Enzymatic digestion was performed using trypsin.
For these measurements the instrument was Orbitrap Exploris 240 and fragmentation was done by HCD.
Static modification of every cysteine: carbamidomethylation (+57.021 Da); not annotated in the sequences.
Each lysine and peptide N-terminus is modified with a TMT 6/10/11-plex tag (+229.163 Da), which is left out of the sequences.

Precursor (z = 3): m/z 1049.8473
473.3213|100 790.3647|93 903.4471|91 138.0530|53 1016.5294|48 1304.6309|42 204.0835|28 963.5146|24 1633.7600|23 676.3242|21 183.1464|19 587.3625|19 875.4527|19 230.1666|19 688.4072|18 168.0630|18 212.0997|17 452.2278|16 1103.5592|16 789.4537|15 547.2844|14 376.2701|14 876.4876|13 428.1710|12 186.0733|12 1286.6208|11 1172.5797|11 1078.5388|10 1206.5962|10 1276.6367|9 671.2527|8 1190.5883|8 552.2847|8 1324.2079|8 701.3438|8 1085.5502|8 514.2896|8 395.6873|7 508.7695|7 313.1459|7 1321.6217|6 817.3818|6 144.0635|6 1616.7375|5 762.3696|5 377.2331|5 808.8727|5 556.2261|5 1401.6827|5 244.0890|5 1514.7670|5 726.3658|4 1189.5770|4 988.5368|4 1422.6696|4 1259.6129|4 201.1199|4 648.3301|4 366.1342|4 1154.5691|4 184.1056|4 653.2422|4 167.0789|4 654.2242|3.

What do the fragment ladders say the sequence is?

The precursor's neutral mass is 3146.520 Da, given m/z 1049.8473 and charge 3+.

The y series is read from the C-terminus and starts from water plus a proton (19.018):
y1 376.2701: +357.2523 = K(+229.16)
y2 473.3213: +97.0512 = P
y3 587.3625: +114.0412 = N
y4 688.4072: +101.0447 = T
y5 789.4537: +101.0465 = T
y6 876.4876: +87.0339 = S
y7 963.5146: +87.0270 = S
y8 1078.5388: +115.0242 = D
y9 1206.5962: +128.0574 = Q
y10 1321.6217: +115.0255 = D
y11 1422.6696: +101.0479 = T
y13 1633.7600: +211.0904 = tentatively N + P, order unknown
From the last y ion to the intact peptide (MH+): 1513.77 = a gap (residues unknown)

The b ions, taken from the N-terminus, build up from a proton (1.007):
b 547.2844: +546.2771 = tentatively M + W, after taking off the terminal +229.16, order unknown
b 676.3242: +129.0398 = E
b 790.3647: +114.0405 = N
b 903.4471: +113.0824 = L/I
b 1016.5294: +113.0823 = L/I
b 1103.5592: +87.0298 = S
b 1190.5883: +87.0291 = S
b 1304.6309: +114.0426 = N
b 1401.6827: +97.0518 = P
b 1514.7670: +113.0843 = L/I

Result: [546.2771 Da]ENLLSSNPL[211.0904 Da]TDQDSSTTNPK, incomplete where a mass is shown. Leu and Ile weigh the same, so both are written L.

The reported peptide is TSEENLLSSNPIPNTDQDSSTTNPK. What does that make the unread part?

- [TMT6plex]-TSE: calculated 546.285, observed 546.2771
- PN: calculated 211.096, observed 211.0904
Calculated mass 3146.562 Da; observed 3146.520 Da.

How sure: confident
Peak assignments: 376.2701 is y1+, 473.3213 is y2+, 587.3625 is y3+, 688.4072 is y4+, 789.4537 is y5+, 876.4876 is y6+, 963.5146 is y7+, 1078.5388 is y8+, 1206.5962 is y9+, 1321.6217 is y10+, 1422.6696 is y11+, 1633.7600 is y13+, 817.3818 is y13++, 547.2844 is b3+, 676.3242 is b4+, 790.3647 is b5+, 903.4471 is b6+, 1016.5294 is b7+, 1103.5592 is b8+, 1190.5883 is b9+, 1304.6309 is b10+, 1401.6827 is b11+, 1514.7670 is b12+, 1189.5770 is y9-NH3+, 1616.7375 is y13-NH3+, 808.8727 is y13-NH3++, 1085.5502 is b8-H2O+, 1172.5797 is b9-H2O+, 1286.6208 is b10-H2O+, 648.3301 is a4+, 762.3696 is a5+, 875.4527 is a6+, 988.5368 is a7+, 1276.6367 is a10+, 184.1056 is NP-CO internal, 201.1199 is LS internal, 212.0997 is NP internal, 244.0890 is EN internal, 313.1459 is PNT internal, 428.1710 is PNTD internal, 556.2261 is PNTDQ internal, 671.2527 is PNTDQD internal, 230.1666 is cleaved tag